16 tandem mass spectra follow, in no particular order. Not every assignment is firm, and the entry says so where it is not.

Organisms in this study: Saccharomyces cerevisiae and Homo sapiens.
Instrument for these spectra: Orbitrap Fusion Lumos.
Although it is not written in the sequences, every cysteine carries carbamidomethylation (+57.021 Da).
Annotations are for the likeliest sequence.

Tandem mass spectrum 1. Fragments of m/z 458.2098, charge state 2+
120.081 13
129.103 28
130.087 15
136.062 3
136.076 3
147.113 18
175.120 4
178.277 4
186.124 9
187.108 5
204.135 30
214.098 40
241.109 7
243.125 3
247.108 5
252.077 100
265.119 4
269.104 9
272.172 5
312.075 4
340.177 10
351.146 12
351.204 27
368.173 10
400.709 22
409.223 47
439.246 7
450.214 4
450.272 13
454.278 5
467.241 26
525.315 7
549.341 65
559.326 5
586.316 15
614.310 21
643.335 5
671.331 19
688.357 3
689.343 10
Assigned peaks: none made
Putative IDs: none found
Observed mass: 914.405 Da

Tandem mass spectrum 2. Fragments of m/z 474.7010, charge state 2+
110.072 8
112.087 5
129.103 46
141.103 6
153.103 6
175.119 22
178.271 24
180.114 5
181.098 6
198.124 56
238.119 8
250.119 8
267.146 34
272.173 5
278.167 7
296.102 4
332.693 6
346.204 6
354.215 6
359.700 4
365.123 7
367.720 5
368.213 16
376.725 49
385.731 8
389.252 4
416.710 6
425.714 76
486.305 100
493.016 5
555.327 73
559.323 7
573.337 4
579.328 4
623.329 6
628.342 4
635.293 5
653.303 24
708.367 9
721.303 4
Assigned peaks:
| m/z | ion |
|---|---|
| 175.119 | y1 +R |
| 389.252 | y3 +LT |
| 486.305 | y4 +P |
| 653.303 | y5 +S[Phospho] |
| 296.102 | b2 +KS[Phospho] |
| 555.327 | y5-H3PO4 |
| 635.293 | y5-H2O |
| 278.167 | y5-H3PO4++ |
| 198.124 | b2-H3PO4 |
| 365.123 | b3-H3PO4 |
| 425.714 | parent-H3PO4++ |
| 112.087 | imm. R-NH3 |
Putative IDs: {"KS[Phospho]S[Phospho]PLTR": "confident"}
Observed mass: 947.387 Da

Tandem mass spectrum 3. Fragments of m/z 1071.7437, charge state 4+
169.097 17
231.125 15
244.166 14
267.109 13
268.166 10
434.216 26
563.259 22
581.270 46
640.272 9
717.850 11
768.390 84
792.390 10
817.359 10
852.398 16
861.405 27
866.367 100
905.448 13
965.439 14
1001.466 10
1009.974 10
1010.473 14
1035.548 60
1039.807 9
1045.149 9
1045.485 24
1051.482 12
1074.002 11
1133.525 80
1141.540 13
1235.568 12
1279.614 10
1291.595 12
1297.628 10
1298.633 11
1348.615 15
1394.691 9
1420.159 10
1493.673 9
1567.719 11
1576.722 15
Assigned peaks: none made
Putative IDs: not identified
Observed mass: 4282.946 Da

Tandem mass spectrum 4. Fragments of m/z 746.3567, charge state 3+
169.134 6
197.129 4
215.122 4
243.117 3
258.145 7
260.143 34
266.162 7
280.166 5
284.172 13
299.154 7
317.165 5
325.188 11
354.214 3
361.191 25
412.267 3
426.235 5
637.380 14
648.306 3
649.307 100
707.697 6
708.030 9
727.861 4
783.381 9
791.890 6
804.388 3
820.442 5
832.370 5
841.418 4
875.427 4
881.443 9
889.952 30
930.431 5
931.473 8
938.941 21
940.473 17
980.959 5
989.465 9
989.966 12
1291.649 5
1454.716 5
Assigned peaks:
| m/z | ion |
|---|---|
| 284.172 | y2 +HK |
| 412.267 | y3 +K |
| 637.380 | y5 +PQ |
| 938.941 | y15++ |
| 989.465 | y16++ +T |
| 260.143 | b2 +MK |
| 361.191 | b3 +T |
| 266.162 | y2-H2O |
| 820.442 | y7-H3PO4 |
| 1291.649 | y11-H3PO4 |
| 1454.716 | y12-H3PO4 |
| 727.861 | y12-H3PO4++ |
| 791.890 | y13-H3PO4++ |
| 832.370 | y13-NH3++ |
| 889.952 | y15-H3PO4++ |
| 930.431 | y15-NH3++ |
| 940.473 | y16-H3PO4++ |
| 980.959 | y16-NH3++ |
| 243.117 | b2-NH3 |
| 169.134 | int. PV-CO |
| 197.129 | int. PV |
| 325.188 | int. PVQ |
| 354.214 | int. PQK |
| 426.235 | int. TPVQ |
| 989.966 | y16++ 13C |
Putative IDs: {"MKTPVQYSQQQNS[Phospho]PQKHK": "confident"}
Observed mass: 2236.048 Da

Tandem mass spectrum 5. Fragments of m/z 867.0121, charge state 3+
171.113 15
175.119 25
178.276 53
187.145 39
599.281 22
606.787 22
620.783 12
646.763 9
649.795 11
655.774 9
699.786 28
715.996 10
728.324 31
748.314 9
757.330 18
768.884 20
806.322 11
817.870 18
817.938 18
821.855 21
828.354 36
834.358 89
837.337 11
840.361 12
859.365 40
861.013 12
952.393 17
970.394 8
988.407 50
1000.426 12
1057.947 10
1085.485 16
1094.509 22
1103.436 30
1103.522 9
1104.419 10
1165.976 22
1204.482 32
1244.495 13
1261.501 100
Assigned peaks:
| m/z | ion |
|---|---|
| 175.119 | y1 +R |
| 599.281 | y5 |
| 728.324 | y6 +E |
| 859.365 | y7 +M |
| 988.407 | y8 +E |
| 1103.436 | y9 +D |
| 1204.482 | y10 +T |
| 1261.501 | y11 +G |
| 699.786 | y12++ +H |
| 837.337 | y15++ +TSS |
| 171.113 | b2 +GL |
| 806.322 | b15++ |
| 970.394 | y8-H2O |
| 1000.426 | y18-H3PO4++ |
| 1057.947 | y19-H3PO4++ |
| 1165.976 | y21-H3PO4++ |
| 620.783 | b12-H3PO4++ |
| 757.330 | b15-H3PO4++ |
| 821.855 | b16-H3PO4++ |
| 834.358 | parent-H3PO4+++ |
| 861.013 | parent-H2O+++ |
Putative IDs: {"GLSEDTRS[Phospho]TSSHGTDEMESSSYR": "possible", "GLSEDT[Phospho]RSTSSHGTDEMESSSYR": "unlikely", "GLSEDTRSTS[Phospho]SHGTDEMESSSYR": "unlikely", "GLSEDTRST[Phospho]SSHGTDEMESSSYR": "unlikely"}
Observed mass: 2598.014 Da

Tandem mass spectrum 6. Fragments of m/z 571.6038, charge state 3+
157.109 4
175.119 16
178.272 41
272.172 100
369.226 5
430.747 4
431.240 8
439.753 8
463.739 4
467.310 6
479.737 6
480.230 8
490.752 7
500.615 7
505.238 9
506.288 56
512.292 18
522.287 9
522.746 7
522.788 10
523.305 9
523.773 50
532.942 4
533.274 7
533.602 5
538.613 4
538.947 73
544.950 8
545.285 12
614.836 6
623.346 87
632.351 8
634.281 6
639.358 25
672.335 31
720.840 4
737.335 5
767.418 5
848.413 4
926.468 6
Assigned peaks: none made
Putative IDs: unknown
Observed mass: 1711.790 Da

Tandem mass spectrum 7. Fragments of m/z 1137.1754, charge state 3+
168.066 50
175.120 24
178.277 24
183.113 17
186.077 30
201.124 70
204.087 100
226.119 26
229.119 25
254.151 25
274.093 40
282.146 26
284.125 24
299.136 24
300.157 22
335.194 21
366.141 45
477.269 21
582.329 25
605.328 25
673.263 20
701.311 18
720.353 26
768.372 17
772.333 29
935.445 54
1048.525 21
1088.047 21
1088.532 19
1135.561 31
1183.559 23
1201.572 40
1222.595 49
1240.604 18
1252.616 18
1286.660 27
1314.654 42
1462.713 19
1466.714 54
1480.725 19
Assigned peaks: none made
Putative IDs: no peptide assigned
Observed mass: 3408.504 Da

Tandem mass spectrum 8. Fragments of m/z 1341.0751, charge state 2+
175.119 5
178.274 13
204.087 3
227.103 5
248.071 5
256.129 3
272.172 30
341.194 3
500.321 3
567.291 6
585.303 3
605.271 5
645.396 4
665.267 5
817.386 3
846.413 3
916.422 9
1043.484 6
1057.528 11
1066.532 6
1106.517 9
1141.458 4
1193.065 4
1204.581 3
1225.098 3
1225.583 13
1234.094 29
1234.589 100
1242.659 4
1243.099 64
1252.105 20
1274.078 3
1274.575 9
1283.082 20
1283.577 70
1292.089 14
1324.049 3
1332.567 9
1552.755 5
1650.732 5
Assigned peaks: none made
Putative IDs: none found
Observed mass: 2680.136 Da

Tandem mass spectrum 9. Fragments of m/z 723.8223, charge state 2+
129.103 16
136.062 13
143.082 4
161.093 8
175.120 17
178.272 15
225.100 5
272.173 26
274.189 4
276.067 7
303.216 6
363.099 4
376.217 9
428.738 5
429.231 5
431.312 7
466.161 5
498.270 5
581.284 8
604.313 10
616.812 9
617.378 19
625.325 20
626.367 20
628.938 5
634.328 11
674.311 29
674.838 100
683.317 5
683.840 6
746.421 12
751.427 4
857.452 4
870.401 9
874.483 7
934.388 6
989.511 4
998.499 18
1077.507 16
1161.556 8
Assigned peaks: none made
Putative IDs: no peptide assigned
Observed mass: 1445.630 Da

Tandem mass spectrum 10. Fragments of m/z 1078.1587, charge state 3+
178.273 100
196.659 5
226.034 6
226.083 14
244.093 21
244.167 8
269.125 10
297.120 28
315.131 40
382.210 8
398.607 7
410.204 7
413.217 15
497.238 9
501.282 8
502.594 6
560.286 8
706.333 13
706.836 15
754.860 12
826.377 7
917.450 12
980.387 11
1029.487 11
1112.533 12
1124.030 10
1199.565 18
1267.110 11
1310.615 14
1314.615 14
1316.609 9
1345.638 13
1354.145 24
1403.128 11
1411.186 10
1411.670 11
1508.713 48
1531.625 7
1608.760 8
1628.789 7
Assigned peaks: none made
Putative IDs: not identified
Observed mass: 3231.454 Da

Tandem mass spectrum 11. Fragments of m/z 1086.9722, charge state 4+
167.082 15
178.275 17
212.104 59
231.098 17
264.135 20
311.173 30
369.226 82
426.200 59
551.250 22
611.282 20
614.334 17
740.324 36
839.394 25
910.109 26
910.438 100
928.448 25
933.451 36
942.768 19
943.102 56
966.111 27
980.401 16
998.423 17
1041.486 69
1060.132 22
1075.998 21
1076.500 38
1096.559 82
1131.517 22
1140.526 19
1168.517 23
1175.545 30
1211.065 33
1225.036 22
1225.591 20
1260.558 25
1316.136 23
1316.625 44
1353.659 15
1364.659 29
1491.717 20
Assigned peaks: none made
Putative IDs: no peptide assigned
Observed mass: 4343.860 Da

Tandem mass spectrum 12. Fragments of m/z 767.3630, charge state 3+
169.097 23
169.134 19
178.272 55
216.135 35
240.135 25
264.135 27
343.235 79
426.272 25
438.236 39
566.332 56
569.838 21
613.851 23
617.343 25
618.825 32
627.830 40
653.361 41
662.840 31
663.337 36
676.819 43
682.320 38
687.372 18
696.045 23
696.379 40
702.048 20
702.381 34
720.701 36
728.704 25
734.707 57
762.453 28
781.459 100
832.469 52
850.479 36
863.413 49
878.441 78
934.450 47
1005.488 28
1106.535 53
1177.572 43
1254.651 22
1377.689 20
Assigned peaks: none made
Putative IDs: no peptide assigned
Observed mass: 2299.067 Da

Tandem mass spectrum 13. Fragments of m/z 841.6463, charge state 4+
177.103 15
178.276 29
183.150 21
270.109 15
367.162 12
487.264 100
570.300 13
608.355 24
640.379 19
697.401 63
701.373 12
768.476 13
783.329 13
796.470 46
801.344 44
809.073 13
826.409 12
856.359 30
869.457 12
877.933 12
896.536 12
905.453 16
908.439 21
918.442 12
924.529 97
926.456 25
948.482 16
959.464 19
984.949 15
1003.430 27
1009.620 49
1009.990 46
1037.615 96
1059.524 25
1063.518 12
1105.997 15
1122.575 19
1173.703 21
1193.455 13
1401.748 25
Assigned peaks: none made
Putative IDs: unidentified
Observed mass: 3362.556 Da

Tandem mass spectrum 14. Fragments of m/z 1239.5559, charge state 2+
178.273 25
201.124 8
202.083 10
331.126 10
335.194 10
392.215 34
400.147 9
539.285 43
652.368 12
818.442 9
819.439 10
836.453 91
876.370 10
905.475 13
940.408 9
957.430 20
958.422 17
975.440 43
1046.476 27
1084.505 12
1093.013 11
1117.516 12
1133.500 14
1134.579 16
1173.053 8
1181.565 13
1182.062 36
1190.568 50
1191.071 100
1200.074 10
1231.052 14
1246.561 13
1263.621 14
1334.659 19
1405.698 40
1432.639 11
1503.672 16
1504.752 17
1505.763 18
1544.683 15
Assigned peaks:
| m/z | ion |
|---|---|
| 335.194 | y3 +STK |
| 392.215 | y4 +G |
| 539.285 | y5 +F |
| 652.368 | y6 +L |
| 836.453 | y8 +PS |
| 1432.639 | y13 |
| 1503.672 | y14 +A |
| 202.083 | b2 +NS |
| 331.126 | b3 +E |
| 876.370 | b8 |
| 975.440 | b9 +V |
| 1046.476 | b10 +A |
| 1117.516 | b11 +A |
| 1246.561 | b12 +E |
| 818.442 | y8-H2O |
| 905.475 | y9-H3PO4 |
| 1134.579 | y11-H3PO4 |
| 1263.621 | y12-H3PO4 |
| 1334.659 | y13-H3PO4 |
| 1405.698 | y14-H3PO4 |
| 400.147 | b4-H2O |
| 957.430 | b9-H2O |
| 958.422 | b9-NH3 |
| 1544.683 | b15-H3PO4 |
| 1190.568 | parent-H3PO4++ |
| 1231.052 | parent-NH3++ |
| 201.124 | int. SL |
| 1191.071 | parent-H3PO4++ 13C |
Putative IDs: {"NSESESNKVAAETQS[Phospho]PSLFGSTK": "probable"}
Observed mass: 2477.097 Da

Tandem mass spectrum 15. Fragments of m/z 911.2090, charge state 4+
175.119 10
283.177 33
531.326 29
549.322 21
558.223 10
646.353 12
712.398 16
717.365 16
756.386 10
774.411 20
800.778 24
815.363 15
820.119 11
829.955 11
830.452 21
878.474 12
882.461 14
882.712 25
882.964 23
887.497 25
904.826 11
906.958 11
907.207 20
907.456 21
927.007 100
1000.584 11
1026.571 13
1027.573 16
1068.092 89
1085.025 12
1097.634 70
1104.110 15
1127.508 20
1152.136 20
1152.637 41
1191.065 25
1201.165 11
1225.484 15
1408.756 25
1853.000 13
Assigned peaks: none made
Putative IDs: unassigned
Observed mass: 3640.807 Da

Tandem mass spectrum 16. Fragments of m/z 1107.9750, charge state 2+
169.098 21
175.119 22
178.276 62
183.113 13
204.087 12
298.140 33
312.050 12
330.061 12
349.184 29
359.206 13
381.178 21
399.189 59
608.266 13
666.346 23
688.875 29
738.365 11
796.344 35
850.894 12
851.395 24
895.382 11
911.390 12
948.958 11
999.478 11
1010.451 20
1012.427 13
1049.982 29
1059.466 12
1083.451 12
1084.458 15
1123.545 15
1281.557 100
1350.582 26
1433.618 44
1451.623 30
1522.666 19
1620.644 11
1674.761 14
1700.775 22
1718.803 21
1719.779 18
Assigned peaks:
| m/z | ion |
|---|---|
| 175.119 | y1 +R |
| 349.184 | y3 +SS |
| 608.266 | y6 +SGD |
| 796.344 | y8 +ST |
| 1012.427 | y10 +TD |
| 1083.451 | y11 +A |
| 1281.557 | y13 +PT |
| 1620.644 | y16 +ATS[Phospho] |
| 169.098 | b2 +PA |
| 298.140 | b3 +E |
| 399.189 | b4 +T |
| 666.346 | b7 +PVA |
| 1350.582 | y14-H3PO4 |
| 1451.623 | y15-H3PO4 |
| 1522.666 | y16-H3PO4 |
| 381.178 | b4-H2O |
| 1084.458 | y11 13C |
Putative IDs: {"PAETPVATS[Phospho]PTATDSTSGDSSR": "confident"}
Observed mass: 2213.935 Da